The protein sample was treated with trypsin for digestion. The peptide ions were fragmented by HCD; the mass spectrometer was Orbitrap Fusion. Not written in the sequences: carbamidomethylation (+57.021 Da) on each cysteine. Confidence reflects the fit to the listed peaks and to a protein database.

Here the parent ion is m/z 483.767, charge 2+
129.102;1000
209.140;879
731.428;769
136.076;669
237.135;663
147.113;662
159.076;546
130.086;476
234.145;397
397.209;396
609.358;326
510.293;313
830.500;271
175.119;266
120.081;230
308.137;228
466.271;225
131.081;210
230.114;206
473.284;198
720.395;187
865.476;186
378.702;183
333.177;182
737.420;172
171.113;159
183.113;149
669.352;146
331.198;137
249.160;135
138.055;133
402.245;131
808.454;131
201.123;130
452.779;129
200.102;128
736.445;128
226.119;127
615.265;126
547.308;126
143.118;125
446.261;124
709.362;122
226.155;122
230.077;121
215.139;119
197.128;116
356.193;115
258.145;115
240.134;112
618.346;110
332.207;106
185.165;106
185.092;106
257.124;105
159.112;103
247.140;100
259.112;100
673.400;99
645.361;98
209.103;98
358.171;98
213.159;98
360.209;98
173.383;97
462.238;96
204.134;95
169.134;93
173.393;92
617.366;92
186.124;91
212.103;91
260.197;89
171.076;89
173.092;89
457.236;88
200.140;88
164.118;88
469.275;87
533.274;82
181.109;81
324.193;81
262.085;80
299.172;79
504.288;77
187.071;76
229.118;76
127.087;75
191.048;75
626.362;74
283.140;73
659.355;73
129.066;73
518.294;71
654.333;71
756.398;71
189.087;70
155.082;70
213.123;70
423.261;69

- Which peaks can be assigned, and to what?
  y_1-H2O = 129.102 | y_1-NH3 = 130.086 | a_2 = 131.081 | imm. Y = 136.076 | y_1 = 147.113 | b_2 = 159.076 | b_3-H2O = 212.103 | b_3 = 230.114 | y_2 = 234.145 | int. GAQ = 257.124 | int. AQV = 299.172 | int. GAQV = 356.193 | b_4 = 358.171 | y_6-H2O^2 = 360.209 | y_3 = 397.209 | b_5 = 457.236 | y_4 = 510.293 | y_5 = 609.358 | y_6-NH3 = 720.395 | y_6 = 737.420 | y_7 = 808.454 | y_8 = 865.476

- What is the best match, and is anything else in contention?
  TGAQVIYSK - secure
Further peaks fit a co-eluting peptide: HVLATLGEK [z=2] - b_2 = 237.135 | y_3 = 333.177 | y_4 = 446.261 | y_5 = 547.308 | y_6 = 618.346 | y_7 = 731.428 | y_8 = 830.500